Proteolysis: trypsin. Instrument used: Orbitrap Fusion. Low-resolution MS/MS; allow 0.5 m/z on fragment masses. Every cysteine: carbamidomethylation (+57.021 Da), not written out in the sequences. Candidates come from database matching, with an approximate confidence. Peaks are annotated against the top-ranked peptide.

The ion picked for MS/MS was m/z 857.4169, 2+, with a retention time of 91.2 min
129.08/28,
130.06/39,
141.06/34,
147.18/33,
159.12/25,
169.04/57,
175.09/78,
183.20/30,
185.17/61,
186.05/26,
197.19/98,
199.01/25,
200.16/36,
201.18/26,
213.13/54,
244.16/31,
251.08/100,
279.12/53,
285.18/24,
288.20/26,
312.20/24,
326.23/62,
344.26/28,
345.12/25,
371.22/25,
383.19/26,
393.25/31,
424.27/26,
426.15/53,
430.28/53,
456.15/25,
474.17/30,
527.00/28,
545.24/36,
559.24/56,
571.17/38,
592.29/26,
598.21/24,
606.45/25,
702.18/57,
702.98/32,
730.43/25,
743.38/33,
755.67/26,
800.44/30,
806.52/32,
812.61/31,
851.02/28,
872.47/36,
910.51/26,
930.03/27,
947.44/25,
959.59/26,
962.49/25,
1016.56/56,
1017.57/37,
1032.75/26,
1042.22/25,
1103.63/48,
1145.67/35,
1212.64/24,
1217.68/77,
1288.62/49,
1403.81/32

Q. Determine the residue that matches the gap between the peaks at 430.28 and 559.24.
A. The gap comes to 128.96. The residue that fits is glutamate (E), residue mass 129.04.

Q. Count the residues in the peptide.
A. Number of residues: 16.

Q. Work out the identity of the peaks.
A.
y1: 175.09
a2: 251.08
b2: 279.12
y2: 288.20
b3: 426.15
y4: 430.28
y5: 559.24
y7: 743.38
y8: 872.47
y9: 959.59
y10: 1016.56
y10 iso1: 1017.57
y11: 1103.63
y12: 1217.68
y13: 1288.62

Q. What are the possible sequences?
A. MFFANSGSEAIEAALR, almost certain, 99%

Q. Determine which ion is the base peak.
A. The m/z 251.08 peak is a2, meaning the first 2 residues (MF), charge 1+, minus CO.